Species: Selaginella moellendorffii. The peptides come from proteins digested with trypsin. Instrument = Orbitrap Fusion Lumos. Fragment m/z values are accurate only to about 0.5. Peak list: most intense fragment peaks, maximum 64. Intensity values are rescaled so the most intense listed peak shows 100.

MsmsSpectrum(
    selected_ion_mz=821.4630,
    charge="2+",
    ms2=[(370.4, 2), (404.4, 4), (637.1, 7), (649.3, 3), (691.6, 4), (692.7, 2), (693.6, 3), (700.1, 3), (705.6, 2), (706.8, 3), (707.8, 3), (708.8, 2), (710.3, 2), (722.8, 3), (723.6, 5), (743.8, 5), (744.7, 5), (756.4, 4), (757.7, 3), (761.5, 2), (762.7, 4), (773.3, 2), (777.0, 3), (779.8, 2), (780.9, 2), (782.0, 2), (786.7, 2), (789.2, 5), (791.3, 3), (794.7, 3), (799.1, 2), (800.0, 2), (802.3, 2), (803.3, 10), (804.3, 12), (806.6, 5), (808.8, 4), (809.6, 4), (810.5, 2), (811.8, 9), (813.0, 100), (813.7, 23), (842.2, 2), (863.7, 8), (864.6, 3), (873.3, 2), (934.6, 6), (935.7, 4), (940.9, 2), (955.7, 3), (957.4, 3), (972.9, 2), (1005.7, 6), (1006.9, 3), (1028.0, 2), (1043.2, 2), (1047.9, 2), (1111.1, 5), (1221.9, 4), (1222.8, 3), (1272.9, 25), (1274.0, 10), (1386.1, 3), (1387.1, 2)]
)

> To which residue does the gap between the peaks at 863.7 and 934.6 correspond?
The gap equals 70.9 and corresponds to alanine (A), which has a residue mass of 71.0.

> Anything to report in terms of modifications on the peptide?
No modification to report.

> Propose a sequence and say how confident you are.
1) QKLPQLAGSSIDAVSK, probability 99%

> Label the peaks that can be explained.
y13 = 1272.9, y13+i = 1274.0, y9 = 863.7, y10 = 934.6, y8 = 806.6, b7-17 = 762.7, y4 = 404.4, y10+i = 935.7, b6-17 = 691.6, y9+i = 864.6, b3 = 370.4, b7-18 = 761.5, b6-17+i = 692.7

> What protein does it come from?
transketolase (SELMODRAFT_161485, D8T6I4), residues 492 to 507; the same sequence is also encoded elsewhere (other genes: 1).